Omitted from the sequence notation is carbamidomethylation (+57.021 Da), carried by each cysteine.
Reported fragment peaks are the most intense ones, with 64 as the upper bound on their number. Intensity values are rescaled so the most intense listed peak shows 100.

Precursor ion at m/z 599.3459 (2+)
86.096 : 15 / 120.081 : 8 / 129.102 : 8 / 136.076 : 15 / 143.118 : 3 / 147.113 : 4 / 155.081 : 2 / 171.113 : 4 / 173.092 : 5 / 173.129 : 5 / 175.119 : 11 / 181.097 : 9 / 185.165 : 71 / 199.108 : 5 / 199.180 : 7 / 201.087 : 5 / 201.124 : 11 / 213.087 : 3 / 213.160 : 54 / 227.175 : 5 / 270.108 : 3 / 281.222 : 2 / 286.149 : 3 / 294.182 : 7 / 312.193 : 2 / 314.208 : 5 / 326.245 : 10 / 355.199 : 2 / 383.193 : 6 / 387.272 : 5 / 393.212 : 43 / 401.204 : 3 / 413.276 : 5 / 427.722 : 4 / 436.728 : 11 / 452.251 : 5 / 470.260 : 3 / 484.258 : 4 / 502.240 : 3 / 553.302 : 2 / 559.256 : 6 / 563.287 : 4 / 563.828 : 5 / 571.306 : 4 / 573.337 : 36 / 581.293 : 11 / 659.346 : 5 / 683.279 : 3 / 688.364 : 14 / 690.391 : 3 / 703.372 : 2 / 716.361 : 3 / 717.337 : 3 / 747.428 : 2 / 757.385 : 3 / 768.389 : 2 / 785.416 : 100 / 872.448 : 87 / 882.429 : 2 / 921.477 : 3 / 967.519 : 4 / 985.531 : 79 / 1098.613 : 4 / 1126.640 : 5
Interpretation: VLLSPDGEVLR
Confidence: 50%
Could also be: VLLSPDGEVIR [50%]
I/L variants: identical fragment masses.
Observed mass: 1196.677 Da
Ions assigned, taking the likeliest candidate: 86.096 imm(L/I), 173.129 int. LS-CO, 175.119 y1, 185.165 a2, 199.180 int. LL-CO, 201.124 int. LS, 213.087 int. PD, 213.160 b2, 227.175 int. LL, 270.108 int. PDG, 314.208 int. LLS, 326.245 b3, 387.272 y3, 393.212 y7++, 413.276 b4, 427.722 y8-H2O++, 436.728 y8++, 573.337 y5, 688.364 y6, 768.389 y7-NH3, 785.416 y7, 872.448 y8, 967.519 y9-H2O, 985.531 y9, 1098.613 y10

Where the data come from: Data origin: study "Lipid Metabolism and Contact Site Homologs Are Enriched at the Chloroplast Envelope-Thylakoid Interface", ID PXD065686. Sample: Lathyrus oleraceus. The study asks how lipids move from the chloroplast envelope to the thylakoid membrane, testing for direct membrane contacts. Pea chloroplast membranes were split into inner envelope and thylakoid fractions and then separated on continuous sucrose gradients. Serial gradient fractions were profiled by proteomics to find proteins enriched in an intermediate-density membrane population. The sample: material: chloroplast membrane fraction; extract: sucrose gradient membrane fraction, in-gel tryptic digest. Peptides were generated by digestion with trypsin. The instrument in this experiment was Orbitrap Eclipse.